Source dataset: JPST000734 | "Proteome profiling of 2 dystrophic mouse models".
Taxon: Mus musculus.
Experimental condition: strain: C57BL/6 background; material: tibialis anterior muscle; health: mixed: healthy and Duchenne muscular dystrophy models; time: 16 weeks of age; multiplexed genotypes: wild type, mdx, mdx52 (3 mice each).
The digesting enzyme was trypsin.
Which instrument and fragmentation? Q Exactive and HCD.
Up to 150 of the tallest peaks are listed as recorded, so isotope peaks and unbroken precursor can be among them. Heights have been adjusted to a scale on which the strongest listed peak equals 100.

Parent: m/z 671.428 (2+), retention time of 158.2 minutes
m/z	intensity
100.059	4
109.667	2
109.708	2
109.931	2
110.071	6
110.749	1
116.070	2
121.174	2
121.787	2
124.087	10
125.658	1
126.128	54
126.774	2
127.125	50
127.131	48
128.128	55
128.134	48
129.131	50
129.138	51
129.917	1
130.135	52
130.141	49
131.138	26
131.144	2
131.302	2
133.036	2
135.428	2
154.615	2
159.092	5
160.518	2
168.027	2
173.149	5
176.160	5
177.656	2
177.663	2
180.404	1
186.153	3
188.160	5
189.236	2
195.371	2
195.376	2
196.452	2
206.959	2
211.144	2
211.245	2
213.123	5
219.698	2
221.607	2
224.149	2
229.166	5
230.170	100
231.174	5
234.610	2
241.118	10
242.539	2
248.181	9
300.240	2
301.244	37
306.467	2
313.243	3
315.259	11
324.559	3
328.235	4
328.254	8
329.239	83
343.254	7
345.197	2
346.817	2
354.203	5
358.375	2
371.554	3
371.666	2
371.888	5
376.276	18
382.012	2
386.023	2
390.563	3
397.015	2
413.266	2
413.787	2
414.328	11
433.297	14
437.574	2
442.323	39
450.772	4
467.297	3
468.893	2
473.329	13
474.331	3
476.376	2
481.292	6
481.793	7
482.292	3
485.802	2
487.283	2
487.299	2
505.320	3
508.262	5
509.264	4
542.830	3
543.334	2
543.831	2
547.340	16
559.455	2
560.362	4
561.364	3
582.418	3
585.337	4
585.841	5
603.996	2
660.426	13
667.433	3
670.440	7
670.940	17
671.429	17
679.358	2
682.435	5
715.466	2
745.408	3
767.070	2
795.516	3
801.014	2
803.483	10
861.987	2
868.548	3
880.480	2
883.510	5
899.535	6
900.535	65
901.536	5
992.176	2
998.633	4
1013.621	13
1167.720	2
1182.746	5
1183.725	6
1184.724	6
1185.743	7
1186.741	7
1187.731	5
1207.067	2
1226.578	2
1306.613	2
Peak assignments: cleaved tag at 230.17, b1 at 329.24, y6 at 900.54, tag reporter at 128.13, tag reporter at 126.13, tag reporter at 130.14, tag reporter at 129.14, tag reporter at 127.13, tag reporter at 129.13, tag reporter at 130.14, tag reporter at 127.13, tag reporter at 128.13, b2 at 442.32, a1 at 301.24, tag reporter at 131.14, y1 at 376.28, prec++ at 671.43, y3 at 547.34, y2 at 433.30, y4 at 660.43, y7 at 1013.62, a2 at 414.33, int. PE(+14.02) at 241.12, y5 at 803.48, y6 M+1 at 901.54, y6-NH3 at 883.51, b4 at 682.44, int. IPE(+14.02) at 354.20, cleaved tag M+1 at 231.17, int. PE(+14.02)-CO at 213.12, y6++ at 450.77, b5 at 795.52, int. IP at 211.14, tag reporter at 131.14
Call: (+229.16)-VIPE(+14.02)LNGK(+229.16) - good, 90%
Modifications: a TMT 6/10/11-plex tag on the N-terminus, methylation on E4 and a TMT 6/10/11-plex tag on K8 | Bond coverage: 7 of 7